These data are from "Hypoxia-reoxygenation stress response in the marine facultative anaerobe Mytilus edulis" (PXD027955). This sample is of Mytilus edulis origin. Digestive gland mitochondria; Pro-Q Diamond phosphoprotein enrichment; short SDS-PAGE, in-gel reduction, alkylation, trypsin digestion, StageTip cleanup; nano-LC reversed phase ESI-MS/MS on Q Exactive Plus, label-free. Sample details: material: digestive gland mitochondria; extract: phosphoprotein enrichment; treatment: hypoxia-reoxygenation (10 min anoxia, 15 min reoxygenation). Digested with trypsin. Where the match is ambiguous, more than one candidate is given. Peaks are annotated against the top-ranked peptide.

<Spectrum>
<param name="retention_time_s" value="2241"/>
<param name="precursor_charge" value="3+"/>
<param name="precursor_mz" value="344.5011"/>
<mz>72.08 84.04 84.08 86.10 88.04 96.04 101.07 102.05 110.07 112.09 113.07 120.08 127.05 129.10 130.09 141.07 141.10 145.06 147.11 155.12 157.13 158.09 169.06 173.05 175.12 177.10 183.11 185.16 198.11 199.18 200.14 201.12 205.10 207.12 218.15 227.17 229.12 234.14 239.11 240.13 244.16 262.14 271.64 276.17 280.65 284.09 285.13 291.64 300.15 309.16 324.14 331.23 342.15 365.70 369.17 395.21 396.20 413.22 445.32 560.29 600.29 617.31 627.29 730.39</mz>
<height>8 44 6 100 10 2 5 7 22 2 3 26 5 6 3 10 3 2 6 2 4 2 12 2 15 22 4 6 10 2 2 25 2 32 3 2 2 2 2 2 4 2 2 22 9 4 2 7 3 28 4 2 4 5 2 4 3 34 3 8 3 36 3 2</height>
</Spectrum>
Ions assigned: y1 175.12 | y2 276.17 | y3 413.22 | y3^2 207.12 | y4 560.29 | y4^2 280.65 | y5 617.31 | y5^2 309.16 | y6 730.39 | y6^2 365.70 | y1-17 158.09 | y3-18 395.21 | y3-17 396.20 | y3-18^2 198.11 | y4-18^2 271.64 | y5-17 600.29 | y5-18^2 300.15 | b2-18 169.06 | b3-18 284.09 | a1 102.05 | internal-GD-28 145.06 | internal-GD 173.05 | internal-GF-28 177.10 | internal-DI-28 201.12 | internal-GF 205.10 | internal-DI 229.12 | internal-HT 239.11 | internal-FH 285.13 | internal-GFH 342.15 | E-18 immonium 84.04 | L/I immonium 86.10 | D immonium 88.04 | H immonium 110.07 | R-17 immonium 112.09 | F immonium 120.08
ID: EGDIGFHTR - near certain
Mods: none; Theoretical neutral mass: 1030.4832 Da; Backbone bonds with an ion: 6 of 8